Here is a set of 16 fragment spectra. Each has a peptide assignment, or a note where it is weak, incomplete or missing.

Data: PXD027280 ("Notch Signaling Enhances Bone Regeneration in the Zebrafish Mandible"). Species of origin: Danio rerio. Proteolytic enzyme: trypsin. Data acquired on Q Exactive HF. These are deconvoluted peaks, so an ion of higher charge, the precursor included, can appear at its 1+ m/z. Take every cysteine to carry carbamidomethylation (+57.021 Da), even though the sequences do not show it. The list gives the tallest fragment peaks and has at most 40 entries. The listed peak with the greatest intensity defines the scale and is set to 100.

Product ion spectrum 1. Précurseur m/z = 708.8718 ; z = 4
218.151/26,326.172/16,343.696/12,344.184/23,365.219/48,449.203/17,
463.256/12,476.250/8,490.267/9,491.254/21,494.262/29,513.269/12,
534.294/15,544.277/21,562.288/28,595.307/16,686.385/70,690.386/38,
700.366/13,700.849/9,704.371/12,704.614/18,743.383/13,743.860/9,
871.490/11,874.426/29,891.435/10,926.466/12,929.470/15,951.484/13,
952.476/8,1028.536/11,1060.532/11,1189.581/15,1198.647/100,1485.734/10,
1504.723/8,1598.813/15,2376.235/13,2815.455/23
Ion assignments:
490.267 y4
686.385 y6
343.696 y6++
1198.647 y11
2376.235 y21
891.435 b8-H2O
1504.723 b13-NH3
704.371 parent-H2O++++
704.614 parent-NH3++++
513.269 int(PTEGK)
Rank 1: QTVQDTVHIFQHSIPTEGKPVTNQK
Chance of being right: 0.60
Alternative assignments: nothing close

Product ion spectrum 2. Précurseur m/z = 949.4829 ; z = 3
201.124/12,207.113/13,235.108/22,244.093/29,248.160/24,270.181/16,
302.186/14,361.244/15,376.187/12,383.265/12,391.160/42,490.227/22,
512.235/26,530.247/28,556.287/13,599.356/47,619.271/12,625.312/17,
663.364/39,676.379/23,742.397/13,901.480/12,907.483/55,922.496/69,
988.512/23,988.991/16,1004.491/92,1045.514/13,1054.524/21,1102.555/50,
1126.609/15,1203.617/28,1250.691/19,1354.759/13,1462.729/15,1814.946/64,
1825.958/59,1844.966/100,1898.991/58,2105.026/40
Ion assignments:
663.364 y5
1004.491 y8
1203.617 y10
1462.729 y12
988.512 y17++
2105.026 y18
1102.555 y19++
530.247 b5
742.397 b7
512.235 b5-H2O
625.312 b6-H2O
1825.958 b17-NH3
Rank 1: SVDDLLVEGITELCVAKPEDLPFMR
Chance of being right: 0.90
Alternative assignments: nothing close
Modifications: only the fixed ones; Precursor mass error: +0.9 ppm; Explained intensity: 35%; Bonds covered: 8 of 24; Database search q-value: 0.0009; Order not fixed by the main ion series: S1-L5, G9-L13, C14-V15, A16-K17, P18-D20, L21-R25

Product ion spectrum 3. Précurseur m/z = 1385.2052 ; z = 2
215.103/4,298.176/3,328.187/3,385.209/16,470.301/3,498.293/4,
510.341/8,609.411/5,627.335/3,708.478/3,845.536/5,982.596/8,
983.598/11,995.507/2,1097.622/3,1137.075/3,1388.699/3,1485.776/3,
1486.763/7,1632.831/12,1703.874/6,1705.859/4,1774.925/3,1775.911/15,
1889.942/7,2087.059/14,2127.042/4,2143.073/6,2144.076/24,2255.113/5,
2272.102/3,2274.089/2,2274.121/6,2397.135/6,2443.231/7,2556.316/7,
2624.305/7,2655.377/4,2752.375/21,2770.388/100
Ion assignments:
510.341 y4
609.411 y5
708.478 y6
845.536 y7
982.596 y8
1097.622 y9
1485.776 y12
1632.831 y13
1703.874 y14
1889.942 y16
2143.073 y19
215.103 b2
328.187 b3
385.209 b4
498.293 b5
627.335 b6
995.507 b10
2397.135 b22
2255.113 y20-NH3
470.301 a5
Rank 1: DVLGIEGPVDAAFVCEDHHVVHIIK
Chance of being right: 0.99
Alternative assignments: nothing close
Modifications: only the fixed ones; Precursor mass error: +0.1 ppm; Explained intensity: 31%; Bonds covered: 17 of 24; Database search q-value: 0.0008; Order not fixed by the main ion series: D1-V2, G7-V9, V14-E16, I23-K25

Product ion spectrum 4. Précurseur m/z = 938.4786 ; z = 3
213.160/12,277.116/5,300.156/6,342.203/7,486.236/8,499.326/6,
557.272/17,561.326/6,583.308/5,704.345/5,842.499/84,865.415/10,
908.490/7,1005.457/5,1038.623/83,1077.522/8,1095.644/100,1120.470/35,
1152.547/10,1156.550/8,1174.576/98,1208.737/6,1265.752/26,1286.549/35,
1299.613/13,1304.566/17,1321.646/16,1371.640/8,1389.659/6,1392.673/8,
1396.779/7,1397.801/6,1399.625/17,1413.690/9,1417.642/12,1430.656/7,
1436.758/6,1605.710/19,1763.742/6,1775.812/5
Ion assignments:
561.326 y5
842.499 y8
1038.623 y10
1095.644 y11
1208.737 y12
1265.752 y13
1396.779 y14
213.160 b2
1005.457 b9
1120.470 b10
1304.566 b12
1417.642 b13
1605.710 b15
1775.812 b17
1286.549 b12-H2O
1399.625 b13-H2O
1389.659 a13
583.308 int(PAITEA)
Rank 1: IVSYHTSGCDPSIMGIGPVPAITEALK
Chance of being right: 0.90
Alternative assignments: nothing close
Modifications: only the fixed ones; Precursor mass error: +0.0 ppm; Explained intensity: 64%; Bonds covered: 11 of 26; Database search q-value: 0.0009; Order not fixed by the main ion series: I1-V2, S3-C9, P11-S12, P18-V19, P20-I22, T23-K27

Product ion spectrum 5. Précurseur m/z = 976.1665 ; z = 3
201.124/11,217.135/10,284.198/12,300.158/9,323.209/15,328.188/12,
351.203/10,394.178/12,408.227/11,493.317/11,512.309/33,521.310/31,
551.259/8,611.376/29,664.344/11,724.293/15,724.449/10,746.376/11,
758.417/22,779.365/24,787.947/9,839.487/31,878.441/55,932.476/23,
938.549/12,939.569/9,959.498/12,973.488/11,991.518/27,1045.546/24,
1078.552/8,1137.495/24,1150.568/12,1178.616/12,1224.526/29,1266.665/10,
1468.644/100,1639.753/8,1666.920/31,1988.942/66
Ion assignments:
394.178 y3
724.293 y6
1137.495 y10
1224.526 y11
1468.644 y13
1988.942 y19
284.198 b3
512.309 b5
611.376 b6
839.487 b8
938.549 b9
328.188 int(VEV)
351.203 int(VPGP)
408.227 int(PGPVG)
521.310 int(PGPVGL)
Rank 1: AVIVEVLDVPGPVGLPFSGENLTNDSCK
Chance of being right: 0.90
Alternative assignments: nothing close
Modifications: only the fixed ones; Precursor mass error: -0.6 ppm; Explained intensity: 52%; Bonds covered: 10 of 27; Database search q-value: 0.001; Order not fixed by the main ion series: A1-I3, V4-E5, L7-D8, P10-L15, P16-F17, G19-L22, T23-D25, S26-K28

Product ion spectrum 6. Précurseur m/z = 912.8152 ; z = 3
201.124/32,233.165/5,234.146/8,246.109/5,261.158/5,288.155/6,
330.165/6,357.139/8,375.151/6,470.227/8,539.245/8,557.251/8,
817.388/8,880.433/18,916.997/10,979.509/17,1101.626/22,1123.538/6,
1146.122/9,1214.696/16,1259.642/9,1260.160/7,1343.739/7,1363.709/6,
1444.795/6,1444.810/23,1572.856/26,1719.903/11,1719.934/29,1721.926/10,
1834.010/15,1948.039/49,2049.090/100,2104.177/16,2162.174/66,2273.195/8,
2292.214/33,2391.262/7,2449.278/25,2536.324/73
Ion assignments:
234.146 y2
1101.626 y10
1214.696 y11
1343.739 y12
1444.795 y13
1572.856 y14
1719.934 y15
916.997 y16++
1948.039 y17
2049.090 y18
2162.174 y19
1146.122 y20++
2449.278 y22
2536.324 y23
201.124 b2
288.155 b3
2273.195 y20-H2O
1259.642 y23-H2O++
1260.160 y23-NH3++
557.251 b6-H2O
233.165 int(LF-CO)
246.109 int(SGT)
261.158 int(LF)
330.165 int(LTD)
375.151 int(SGTE)
Rank 1: SISGTELTDLFQTELSTARPELLSK
Chance of being right: 0.99
Alternative assignments: nothing close
Modifications: none; Precursor mass error: +0.3 ppm; Explained intensity: 74%; Bonds covered: 14 of 24; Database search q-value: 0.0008; Order not fixed by the main ion series: S1-I2, G4-T5, S16-L23, S24-K25

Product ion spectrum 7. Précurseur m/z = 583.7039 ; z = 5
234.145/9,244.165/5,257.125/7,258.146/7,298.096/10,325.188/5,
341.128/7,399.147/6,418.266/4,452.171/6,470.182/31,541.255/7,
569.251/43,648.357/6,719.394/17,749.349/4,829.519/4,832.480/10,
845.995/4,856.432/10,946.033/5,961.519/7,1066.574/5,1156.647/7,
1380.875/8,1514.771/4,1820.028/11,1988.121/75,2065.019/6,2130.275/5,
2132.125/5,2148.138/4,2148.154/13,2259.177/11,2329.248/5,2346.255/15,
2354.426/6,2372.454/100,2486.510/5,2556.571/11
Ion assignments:
234.145 y2
418.266 y4
648.357 y6
719.394 y7
832.480 y8
961.519 y9
845.995 y15++
1820.028 y16
946.033 y17++
1988.121 y18
2148.154 y19
2346.255 y21
298.096 b2
399.147 b3
470.182 b4
569.251 b5
2329.248 y21-NH3
452.171 b4-H2O
749.349 b7-H2O
2065.019 b18-H2O
541.255 a5
Rank 1: HCTAVPTCPAELLRPIHEIATEAISK
Chance of being right: 0.99
Alternative assignments: nothing close
Modifications: only the fixed ones; Precursor mass error: -0.3 ppm; Explained intensity: 58%; Bonds covered: 15 of 25; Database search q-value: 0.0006; Order not fixed by the main ion series: H1-C2, P6-T7, L12-H17, T21-E22, A23-I24, S25-K26

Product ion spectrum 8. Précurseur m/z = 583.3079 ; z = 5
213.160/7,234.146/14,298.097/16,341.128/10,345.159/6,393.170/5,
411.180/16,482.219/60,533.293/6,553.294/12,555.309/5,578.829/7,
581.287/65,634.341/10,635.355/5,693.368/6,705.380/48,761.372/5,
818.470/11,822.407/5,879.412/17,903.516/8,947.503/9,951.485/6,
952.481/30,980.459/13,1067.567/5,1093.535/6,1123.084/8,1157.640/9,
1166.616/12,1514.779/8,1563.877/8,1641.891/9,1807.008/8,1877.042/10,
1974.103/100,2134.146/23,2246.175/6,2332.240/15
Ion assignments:
234.146 y2
533.293 y5
634.341 y6
705.380 y7
818.470 y8
947.503 y9
1563.877 y14
903.516 y16++
1877.042 y17
1974.103 y18
2134.146 y19
1067.567 y19++
2332.240 y21
1166.616 y21++
298.097 b2
411.180 b3
482.219 b4
581.287 b5
393.170 b3-H2O
761.372 b7-H2O
553.294 a5
345.159 int(CIA)
Rank 1: HCIAVPTCPAELLRPIHEIATEAVSK
Chance of being right: 0.99
Alternative assignments: nothing close
Modifications: only the fixed ones; Precursor mass error: -0.6 ppm; Explained intensity: 74%; Bonds covered: 15 of 25; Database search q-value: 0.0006; Order not fixed by the main ion series: H1-C2, P6-T7, E11-L12, L13-H17, E22-V24, S25-K26

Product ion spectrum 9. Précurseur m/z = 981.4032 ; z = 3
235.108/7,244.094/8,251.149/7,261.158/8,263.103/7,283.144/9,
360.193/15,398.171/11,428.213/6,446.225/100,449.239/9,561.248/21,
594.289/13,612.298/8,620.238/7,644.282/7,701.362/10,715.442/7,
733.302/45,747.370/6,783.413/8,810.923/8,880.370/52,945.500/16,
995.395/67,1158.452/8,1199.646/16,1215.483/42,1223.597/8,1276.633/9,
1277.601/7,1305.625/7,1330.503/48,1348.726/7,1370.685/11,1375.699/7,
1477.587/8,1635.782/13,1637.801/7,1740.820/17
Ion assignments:
446.225 y4
561.248 y5
733.302 y7
880.370 y8
995.395 y9
1158.452 y10
1215.483 y11
1330.503 y12
1477.587 y13
449.239 b4
612.298 b5
428.213 y4-H2O
360.193 b3-H2O
594.289 b5-H2O
235.108 int(YA)
244.094 int(GDA)
263.103 int(FD)
398.171 int(YAY)
Rank 1: LTYAYYFGGDAGDAFDGYDFGDDPSDK
Chance of being right: 0.90
Alternative assignments: nothing close
Modifications: none; Precursor mass error: -0.0 ppm; Explained intensity: 70%; Bonds covered: 11 of 26; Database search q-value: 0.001; Order not fixed by the main ion series: L1-A4, Y6-A14, G21-D22, P24-K27

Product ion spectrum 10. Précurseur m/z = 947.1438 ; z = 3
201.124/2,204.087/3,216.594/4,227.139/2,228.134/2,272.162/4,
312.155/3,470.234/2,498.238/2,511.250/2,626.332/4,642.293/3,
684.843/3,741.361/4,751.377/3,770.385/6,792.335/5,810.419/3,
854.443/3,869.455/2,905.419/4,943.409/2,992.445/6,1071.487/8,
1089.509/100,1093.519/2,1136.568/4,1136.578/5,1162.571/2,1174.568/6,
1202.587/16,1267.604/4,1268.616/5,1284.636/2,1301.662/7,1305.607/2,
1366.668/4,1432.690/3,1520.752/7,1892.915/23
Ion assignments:
792.335 y7
905.419 y8
992.445 y9
1089.509 y10
1202.587 y11
1301.662 y12
1432.690 y13
1284.636 y23++
272.162 b3
1071.487 y10-H2O
751.377 b7-H2O
1162.571 b11-NH3
1520.752 b14-H2O
810.419 b15-H2O++
201.124 int(SL)
312.155 int(PVD)
511.250 int(PGQEV)
626.332 int(PVDWK)
642.293 int(PGQEVM)
Rank 1: VATPVDWKPGQEVMVIPSLSDEEANK
Chance of being right: 0.90
Alternative assignments: nothing close
Modifications: none; Precursor mass error: -0.5 ppm; Explained intensity: 67%; Bonds covered: 8 of 25; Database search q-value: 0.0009; Order not fixed by the main ion series: V1-T3, P4-V13, S20-K26

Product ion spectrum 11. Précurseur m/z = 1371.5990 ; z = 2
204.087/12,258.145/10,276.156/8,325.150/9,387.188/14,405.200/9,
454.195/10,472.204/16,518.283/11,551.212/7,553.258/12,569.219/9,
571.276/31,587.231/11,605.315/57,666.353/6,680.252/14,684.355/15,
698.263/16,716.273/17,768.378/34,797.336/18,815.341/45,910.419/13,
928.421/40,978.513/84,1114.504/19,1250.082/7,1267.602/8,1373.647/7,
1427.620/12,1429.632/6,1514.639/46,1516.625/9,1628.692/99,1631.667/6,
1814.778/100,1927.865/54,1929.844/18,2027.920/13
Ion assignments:
276.156 y2
405.200 y3
518.283 y4
605.315 y5
768.378 y6
978.513 y8
1427.620 y11
1514.639 y12
1628.692 y13
1814.778 y14
1927.865 y15
587.231 b6
716.273 b7
815.341 b8
928.421 b9
1114.504 b10
258.145 y2-H2O
387.188 y3-H2O
569.219 b6-H2O
698.263 b7-H2O
797.336 b8-H2O
910.419 b9-H2O
472.204 int(PSGTE)
571.276 int(PSGTEV)
Rank 1: EDPSGTEVLWNSCCEPLYSLEEK
Chance of being right: 0.99
Alternative assignments: nothing close
Modifications: only the fixed ones; Precursor mass error: -0.1 ppm; Explained intensity: 83%; Bonds covered: 13 of 22; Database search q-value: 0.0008; Order not fixed by the main ion series: E1-T6, C13-E15, P16-L17, E22-K23

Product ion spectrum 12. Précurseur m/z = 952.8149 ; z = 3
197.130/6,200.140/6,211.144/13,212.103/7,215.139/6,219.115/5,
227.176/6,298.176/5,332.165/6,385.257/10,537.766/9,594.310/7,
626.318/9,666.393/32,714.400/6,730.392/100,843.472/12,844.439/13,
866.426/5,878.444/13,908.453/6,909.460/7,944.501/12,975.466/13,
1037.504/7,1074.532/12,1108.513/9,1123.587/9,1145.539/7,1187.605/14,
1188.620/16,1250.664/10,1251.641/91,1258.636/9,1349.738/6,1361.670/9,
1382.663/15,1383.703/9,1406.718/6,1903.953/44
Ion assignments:
385.257 y3
730.392 y6
843.472 y7
1187.605 y10
594.310 y10++
1258.636 y11
1108.513 b11
666.393 y6-CH4SO
Rank 1: YTPPGAGSYTIMVLFADQTIPM[Oxidation]TPIR
Chance of being right: 0.60
Alternative assignments: nothing close

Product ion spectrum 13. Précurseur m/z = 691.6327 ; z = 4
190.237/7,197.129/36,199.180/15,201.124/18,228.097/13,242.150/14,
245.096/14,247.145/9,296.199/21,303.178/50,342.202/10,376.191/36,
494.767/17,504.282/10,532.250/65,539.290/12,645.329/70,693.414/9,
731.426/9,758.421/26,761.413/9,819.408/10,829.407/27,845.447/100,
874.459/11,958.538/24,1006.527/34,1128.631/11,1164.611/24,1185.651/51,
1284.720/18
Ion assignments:
303.178 y2
532.250 y4
645.329 y5
758.421 y6
845.447 y7
958.538 y8
1128.631 y10
1185.651 y11
1284.720 y12
197.129 b2
1006.527 b10-H2O
1164.611 b12-H2O
201.124 int(LS)
296.199 int(PVV)
Rank 1: VPIPWVSGTSASTPVVGGILSLINDQR
Chance of being right: 0.90
Alternative assignments: nothing close
Modifications: none; Precursor mass error: +1.8 ppm; Explained intensity: 70%; Bonds covered: 10 of 26; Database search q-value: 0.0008; Order not fixed by the main ion series: V1-P2, I3-V15, G18-I19, N24-D25, Q26-R27

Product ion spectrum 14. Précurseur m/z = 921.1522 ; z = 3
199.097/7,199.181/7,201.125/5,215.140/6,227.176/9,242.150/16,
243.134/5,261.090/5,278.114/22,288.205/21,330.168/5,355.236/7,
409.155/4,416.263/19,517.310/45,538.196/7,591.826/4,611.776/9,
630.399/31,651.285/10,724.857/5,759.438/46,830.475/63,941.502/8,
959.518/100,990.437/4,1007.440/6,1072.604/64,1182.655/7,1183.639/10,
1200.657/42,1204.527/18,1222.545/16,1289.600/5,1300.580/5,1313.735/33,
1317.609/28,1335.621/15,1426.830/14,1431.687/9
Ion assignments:
288.205 y2
416.263 y3
517.310 y4
630.399 y5
759.438 y6
830.475 y7
959.518 y8
1072.604 y9
1200.657 y10
1313.735 y11
1426.830 y12
278.114 b2
409.155 b3
538.196 b4
651.285 b5
1222.545 b10
1335.621 b11
941.502 y8-H2O
1182.655 y10-H2O
1183.639 y10-NH3
591.826 y10-H2O++
261.090 b2-NH3
1204.527 b10-H2O
1317.609 b11-H2O
1431.687 b12-NH3
199.181 int(II-CO)
215.140 int(TI)
227.176 int(II)
242.150 int(LQ)
243.134 int(EI)
355.236 int(ILQ)
Rank 1: YNMEIENLNTIILQLEAELTQLR
Chance of being right: 0.99
Alternative assignments: nothing close
Modifications: none; Precursor mass error: -0.7 ppm; Explained intensity: 93%; Bonds covered: 16 of 22; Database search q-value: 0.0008; Order not fixed by the main ion series: Y1-N2, E6-T10, L22-R23

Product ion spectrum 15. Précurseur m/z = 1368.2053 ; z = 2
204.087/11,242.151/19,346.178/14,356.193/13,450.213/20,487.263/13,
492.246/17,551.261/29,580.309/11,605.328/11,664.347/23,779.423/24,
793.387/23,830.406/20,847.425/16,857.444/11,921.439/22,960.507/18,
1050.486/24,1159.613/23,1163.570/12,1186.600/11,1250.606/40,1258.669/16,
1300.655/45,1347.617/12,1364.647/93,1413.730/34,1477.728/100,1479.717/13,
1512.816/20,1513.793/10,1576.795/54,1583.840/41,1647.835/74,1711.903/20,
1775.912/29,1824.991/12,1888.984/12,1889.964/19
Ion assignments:
450.213 y3
551.261 y4
664.347 y5
793.387 y6
921.439 y7
1050.486 y8
1163.570 y9
1250.606 y10
1364.647 y11
1477.728 y12
1576.795 y13
1647.835 y14
1775.912 y15
1888.984 y16
1186.600 y20++
492.246 b4
605.328 b5
847.425 b7
960.507 b8
1159.613 b10
1258.669 b11
487.263 y4-CH4SO
857.444 y7-CH4SO
1300.655 y11-CH4SO
1347.617 y11-NH3
1413.730 y12-CH4SO
1583.840 y14-CH4SO
1711.903 y15-CH4SO
1824.991 y16-CH4SO
346.178 b3-H2O
830.406 b7-NH3
242.151 int(IQ)
356.193 int(QLN)
Rank 1: YSIQLNQLQAVINSLEQELTQM[Oxidation]R
Chance of being right: 0.99
Alternative assignments: nothing close
Modifications: oxidation on M22; Precursor mass error: +0.0 ppm; Explained intensity: 90%; Bonds covered: 17 of 22; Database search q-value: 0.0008; Order not fixed by the main ion series: Y1-I3, N6-Q7, Q21-R23

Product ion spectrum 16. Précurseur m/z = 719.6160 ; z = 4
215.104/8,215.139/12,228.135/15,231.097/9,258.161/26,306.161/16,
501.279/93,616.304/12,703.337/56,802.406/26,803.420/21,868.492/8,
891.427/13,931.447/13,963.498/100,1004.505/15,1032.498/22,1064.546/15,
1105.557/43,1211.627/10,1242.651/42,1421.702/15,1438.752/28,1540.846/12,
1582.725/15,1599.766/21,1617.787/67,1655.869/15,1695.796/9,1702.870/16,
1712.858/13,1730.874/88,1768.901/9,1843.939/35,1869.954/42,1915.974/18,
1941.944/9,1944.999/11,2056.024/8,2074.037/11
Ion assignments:
501.279 y4
616.304 y5
703.337 y6
802.406 y7
931.447 y8
1032.498 y9
1617.787 b15
1730.874 b16
1843.939 b17
1944.999 b18
2074.037 b19
1599.766 b15-H2O
1712.858 b16-H2O
2056.024 b19-H2O
1702.870 a16
215.139 int(LT)
231.097 int(TE)
Rank 1: ADALKDEHLHTGLSELLTEVSDPQTR
Chance of being right: 0.90
Alternative assignments: nothing close
Modifications: none; Precursor mass error: -0.4 ppm; Explained intensity: 50%; Bonds covered: 8 of 25; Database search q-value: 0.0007; Order not fixed by the main ion series: A1-E15, P23-R26